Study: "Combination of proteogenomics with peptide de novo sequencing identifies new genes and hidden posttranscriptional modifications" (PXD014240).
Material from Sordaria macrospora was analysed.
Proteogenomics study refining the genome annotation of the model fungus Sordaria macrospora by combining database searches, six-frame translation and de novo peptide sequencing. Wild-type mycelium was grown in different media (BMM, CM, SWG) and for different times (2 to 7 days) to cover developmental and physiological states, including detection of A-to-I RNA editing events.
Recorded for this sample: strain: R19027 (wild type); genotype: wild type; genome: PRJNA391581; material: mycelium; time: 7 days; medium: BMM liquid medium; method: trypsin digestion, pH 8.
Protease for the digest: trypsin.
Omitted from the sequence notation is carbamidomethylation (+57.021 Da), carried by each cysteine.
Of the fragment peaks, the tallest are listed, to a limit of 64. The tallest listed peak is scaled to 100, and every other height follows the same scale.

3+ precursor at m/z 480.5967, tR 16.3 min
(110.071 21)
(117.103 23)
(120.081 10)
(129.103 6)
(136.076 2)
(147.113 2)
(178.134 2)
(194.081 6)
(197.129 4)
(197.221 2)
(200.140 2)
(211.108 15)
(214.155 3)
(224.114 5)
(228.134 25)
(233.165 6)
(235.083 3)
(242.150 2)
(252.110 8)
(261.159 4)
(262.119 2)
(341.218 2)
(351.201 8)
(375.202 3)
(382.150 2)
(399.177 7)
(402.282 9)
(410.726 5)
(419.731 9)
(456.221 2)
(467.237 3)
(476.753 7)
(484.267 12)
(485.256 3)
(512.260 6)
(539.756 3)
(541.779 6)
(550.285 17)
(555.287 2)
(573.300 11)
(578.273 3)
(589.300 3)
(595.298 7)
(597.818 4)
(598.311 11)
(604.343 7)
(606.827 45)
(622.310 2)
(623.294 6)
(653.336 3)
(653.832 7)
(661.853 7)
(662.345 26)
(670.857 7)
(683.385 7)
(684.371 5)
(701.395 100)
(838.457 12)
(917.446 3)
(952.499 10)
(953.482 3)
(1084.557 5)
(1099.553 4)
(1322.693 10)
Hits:
  VQLFNHPSDRVK | 99%
Mods: none | Calculated mass: 1438.7681 Da | Mass error: +0.1 ppm | Explained intensity: 79% | Organism: Sordaria macrospora | Order not shown by the fragments: S8-D9, R10-V11
Peaks accounted for:
(110.071 21) imm. H
(117.103 23) none
(120.081 10) imm. F
(129.103 6) y1-H2O
(136.076 2) none
(147.113 2) y1
(178.134 2) none
(194.081 6) none
(197.129 4) none
(197.221 2) none
(200.140 2) a2
(211.108 15) b2-NH3
(214.155 3) internal-QL-CO
(224.114 5) internal-NH-CO
(228.134 25) b2
(233.165 6) internal-LF-CO
(235.083 3) none
(242.150 2) internal-QL
(252.110 8) internal-NH
(261.159 4) internal-LF
(262.119 2) internal-FN
(341.218 2) b3
(351.201 8) y6++
(375.202 3) internal-LFN
(382.150 2) none
(399.177 7) internal-FNH
(402.282 9) y3
(410.726 5) y7-H2O++
(419.731 9) y7++
(456.221 2) internal-PSDR
(467.237 3) none
(476.753 7) y8++
(484.267 12) none
(485.256 3) none
(512.260 6) internal-LFNH
(539.756 3) none
(541.779 6) y9-NH3++
(550.285 17) y9++
(555.287 2) internal-PSDRV
(573.300 11) none
(578.273 3) none
(589.300 3) none
(595.298 7) none
(597.818 4) y10-H2O++
(598.311 11) y10-NH3++
(604.343 7) y5
(606.827 45) y10++
(622.310 2) none
(623.294 6) none
(653.336 3) none
(653.832 7) none
(661.853 7) y11-H2O++
(662.345 26) y11-NH3++
(670.857 7) y11++
(683.385 7) y6-H2O
(684.371 5) y6-NH3
(701.395 100) y6
(838.457 12) y7
(917.446 3) none
(952.499 10) y8
(953.482 3) none
(1084.557 5) none
(1099.553 4) none
(1322.693 10) y11-H2O